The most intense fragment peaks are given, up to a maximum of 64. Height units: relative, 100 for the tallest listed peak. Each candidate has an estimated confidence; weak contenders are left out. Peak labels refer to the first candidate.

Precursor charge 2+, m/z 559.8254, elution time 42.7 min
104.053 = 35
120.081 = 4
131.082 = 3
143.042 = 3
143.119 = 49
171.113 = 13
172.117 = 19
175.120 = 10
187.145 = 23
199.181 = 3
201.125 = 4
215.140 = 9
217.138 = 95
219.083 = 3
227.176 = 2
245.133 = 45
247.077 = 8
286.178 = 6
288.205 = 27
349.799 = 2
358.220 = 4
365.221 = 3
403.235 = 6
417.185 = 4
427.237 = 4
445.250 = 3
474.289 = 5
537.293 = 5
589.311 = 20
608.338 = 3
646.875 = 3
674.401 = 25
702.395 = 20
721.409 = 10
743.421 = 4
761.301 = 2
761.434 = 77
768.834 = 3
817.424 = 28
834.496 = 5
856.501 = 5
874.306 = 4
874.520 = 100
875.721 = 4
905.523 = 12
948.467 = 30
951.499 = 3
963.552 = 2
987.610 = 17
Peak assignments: 175.120: y1, 288.205: y2, 474.289: y3, 674.401: y5, 761.434: y6, 874.520: y7, 987.610: y8, 245.133: b2, 358.220: b3, 445.250: b4, 743.421: y6-H2O, 856.501: y7-H2O, 427.237: b4-H2O, 217.138: a2, 199.181: internal LL-CO, 201.125: internal LS, 227.176: internal LL, 104.053: M immonium
Match: MLLSLSWLR
Certainty: confident
Formula: C52H87N13O12S
Mass error: +4.0 ppm
Matched intensity: 60%
From protein: Phenylalanine--tRNA ligase beta subunit (pheT, A0A4V0YR52)
Measured neutral mass: 1117.636 Da
Another precursor seems to contribute: GIMDIWDLR, charge 2, m/z 559.79; its peaks: 171.113: b2, 403.235: y3, 417.185: b4, 589.311: y4, 702.395: y5, 817.424: y6, 948.467: y7

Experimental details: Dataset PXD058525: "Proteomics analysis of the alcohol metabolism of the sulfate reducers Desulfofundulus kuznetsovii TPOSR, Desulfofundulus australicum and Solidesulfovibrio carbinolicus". Conditions of this sample: material: cells; genotype: wild type; treatment: electron donor: ethanol; dose: 20 mM; medium: sulfate basal medium with cobalt and vitamin B12; time: mid-exponential phase. Peptides were produced with trypsin as the protease. Spectra were recorded on Orbitrap Exploris 480 using HCD fragmentation.